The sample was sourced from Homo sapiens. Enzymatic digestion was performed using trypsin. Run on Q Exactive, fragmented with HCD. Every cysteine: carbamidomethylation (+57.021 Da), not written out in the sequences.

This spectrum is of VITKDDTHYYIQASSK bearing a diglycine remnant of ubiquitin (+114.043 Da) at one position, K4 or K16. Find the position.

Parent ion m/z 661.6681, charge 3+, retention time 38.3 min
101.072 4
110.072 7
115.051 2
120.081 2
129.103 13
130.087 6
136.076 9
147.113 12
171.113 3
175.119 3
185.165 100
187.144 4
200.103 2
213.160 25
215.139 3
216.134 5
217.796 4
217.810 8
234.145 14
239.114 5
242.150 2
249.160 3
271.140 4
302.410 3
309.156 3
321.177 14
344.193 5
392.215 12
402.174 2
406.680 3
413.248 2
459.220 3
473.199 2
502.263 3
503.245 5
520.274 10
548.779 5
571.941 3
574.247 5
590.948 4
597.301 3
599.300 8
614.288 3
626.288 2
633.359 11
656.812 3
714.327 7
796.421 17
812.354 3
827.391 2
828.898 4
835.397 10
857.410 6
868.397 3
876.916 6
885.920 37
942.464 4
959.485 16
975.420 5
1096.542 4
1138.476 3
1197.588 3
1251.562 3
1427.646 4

VITK(gg)DDTHYYIQASSK, with K4 as the site. Ion evidence (y3 at 321.177, y7 at 796.421 and y8 at 959.485) fits K4, not K16.

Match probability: 99%
Fragment annotation: 101.07 = Imm-Q | 110.07 = Imm-H | 129.10 = y1-18 | 130.09 = y1-17 | 136.08 = Imm-Y | 147.11 = y1 | 185.17 = a2 | 187.14 = internal IT-28 | 200.10 = internal QA | 213.16 = b2 | 215.14 = internal IT | 216.13 = y2-18 | 234.15 = y2 | 239.11 = internal TH | 242.15 = internal IQ | 321.18 = y3 | 344.19 = internal TK(gg) | 392.22 = y4 | 459.22 = internal TK(gg)D | 473.20 = internal K(gg)DD | 502.26 = y5-18 | 503.25 = y5-17 | 520.27 = y5 | 548.78 = y9(2+) | 574.25 = internal TK(gg)DD | 590.95 = y14(3+) | 599.30 = y10(2+) | 633.36 = y6 | 656.81 = y11(2+) | 714.33 = y12(2+) | 796.42 = y7 | 835.40 = y13(2+) | 876.92 = y14-18(2+) | 885.92 = y14(2+) | 942.46 = y15(2+) | 959.49 = y8 | 1096.54 = y9 | 1197.59 = y10 | 1427.65 = y12